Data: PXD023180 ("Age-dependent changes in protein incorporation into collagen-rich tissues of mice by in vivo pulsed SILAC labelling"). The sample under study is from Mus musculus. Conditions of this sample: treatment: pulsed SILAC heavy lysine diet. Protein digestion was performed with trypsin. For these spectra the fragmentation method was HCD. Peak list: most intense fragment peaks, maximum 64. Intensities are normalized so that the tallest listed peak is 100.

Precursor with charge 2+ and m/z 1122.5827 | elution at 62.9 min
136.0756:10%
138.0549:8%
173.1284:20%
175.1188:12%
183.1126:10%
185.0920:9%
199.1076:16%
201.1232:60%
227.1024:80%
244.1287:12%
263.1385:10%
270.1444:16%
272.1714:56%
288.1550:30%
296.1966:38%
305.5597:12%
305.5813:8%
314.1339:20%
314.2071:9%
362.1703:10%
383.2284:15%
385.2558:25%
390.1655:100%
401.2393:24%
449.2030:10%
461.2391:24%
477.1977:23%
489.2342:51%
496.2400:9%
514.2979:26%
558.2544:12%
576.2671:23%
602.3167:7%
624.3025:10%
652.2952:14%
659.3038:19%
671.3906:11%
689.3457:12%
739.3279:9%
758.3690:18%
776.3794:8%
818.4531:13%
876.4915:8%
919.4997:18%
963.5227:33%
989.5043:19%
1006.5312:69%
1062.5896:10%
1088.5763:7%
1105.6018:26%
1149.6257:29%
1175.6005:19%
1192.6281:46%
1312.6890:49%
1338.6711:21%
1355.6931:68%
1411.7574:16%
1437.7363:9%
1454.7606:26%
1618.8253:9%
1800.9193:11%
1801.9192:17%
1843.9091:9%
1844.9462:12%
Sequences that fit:
  ISLSPEYVYSVSTFR[Deamidated]ELPR 90%
Modifications: citrullination on R15 | Monoisotopic mass: 2243.1474 Da | Mass error: +1.5 ppm | Share of listed intensity explained: 72% | Bond coverage: 14 of 18 | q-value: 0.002 | Neutral mass: 2243.151 Da
Explained peaks: 136.08 (Imm-Y) | 173.13 (a2) | 175.12 (y1) | 183.11 (b2-H2O) | 185.09 (int(SP)) | 199.11 (int(PE-CO)) | 201.12 (b2) | 227.10 (int(PE)) | 263.14 (int(YV)) | 270.14 (int(SLS-H2O)) | 272.17 (y2) | 288.16 (int(SLS)) | 296.20 (b3-H2O) | 314.13 (int(SPE)) | 314.21 (b3) | 383.23 (b4-H2O) | 385.26 (y3) | 390.17 (int(PEY)) | 401.24 (b4) | 477.20 (int(SPEY)) | 489.23 (int(PEYV)) | 514.30 (y4) | 652.30 (int(PEYVY)) | 739.33 (int(PEYVYS)) | 818.45 (y6) | 919.50 (y7) | 989.50 (y8-NH3) | 1006.53 (y8) | 1088.58 (y9-NH3) | 1105.60 (y9) | 1175.60 (y10-NH3) | 1192.63 (y10) | 1338.67 (y11-NH3) | 1355.69 (y11) | 1437.74 (y12-NH3) | 1454.76 (y12) | 1843.91 (y15)